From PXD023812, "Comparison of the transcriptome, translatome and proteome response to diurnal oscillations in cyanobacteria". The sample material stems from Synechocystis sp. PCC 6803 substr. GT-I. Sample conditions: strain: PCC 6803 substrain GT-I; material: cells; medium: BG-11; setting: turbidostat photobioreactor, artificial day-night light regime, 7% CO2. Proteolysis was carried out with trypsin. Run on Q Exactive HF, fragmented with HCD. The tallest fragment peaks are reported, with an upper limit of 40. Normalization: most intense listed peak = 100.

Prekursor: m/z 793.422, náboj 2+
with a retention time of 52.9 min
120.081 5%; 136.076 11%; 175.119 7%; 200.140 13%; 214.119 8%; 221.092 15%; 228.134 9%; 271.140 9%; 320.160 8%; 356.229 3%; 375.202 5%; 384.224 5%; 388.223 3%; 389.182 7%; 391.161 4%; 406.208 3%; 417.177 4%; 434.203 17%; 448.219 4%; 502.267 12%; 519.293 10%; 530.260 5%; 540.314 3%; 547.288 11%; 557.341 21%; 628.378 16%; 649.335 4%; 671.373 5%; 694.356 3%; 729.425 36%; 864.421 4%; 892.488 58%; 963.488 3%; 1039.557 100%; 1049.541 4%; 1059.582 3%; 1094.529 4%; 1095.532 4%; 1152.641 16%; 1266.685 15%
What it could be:
- YGVNIFYTAPTAIR: 0.99
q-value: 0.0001
Protein match: Acetyl-coenzyme A synthetase (acsA, Q55404)
Location: 354-367
Annotated peaks: 1039.557 -> y9, 892.488 -> y8, 729.425 -> y7, 557.341 -> y5, 434.203 -> b4, 628.378 -> y6, 1152.641 -> y10, 221.092 -> b2, 1266.685 -> y11, 200.140 -> internal NI-CO, 547.288 -> b5, 136.076 -> Y immonium, 519.293 -> a5, 271.140 -> internal GVN, 228.134 -> internal NI, 320.160 -> b3, 214.119 -> internal VN, 175.119 -> y1, 120.081 -> F immonium, 384.224 -> internal GVNI, 530.260 -> b5-NH3, 375.202 -> internal NIF, 417.177 -> b4-NH3, 540.314 -> y5-NH3, 406.208 -> a4, 694.356 -> b6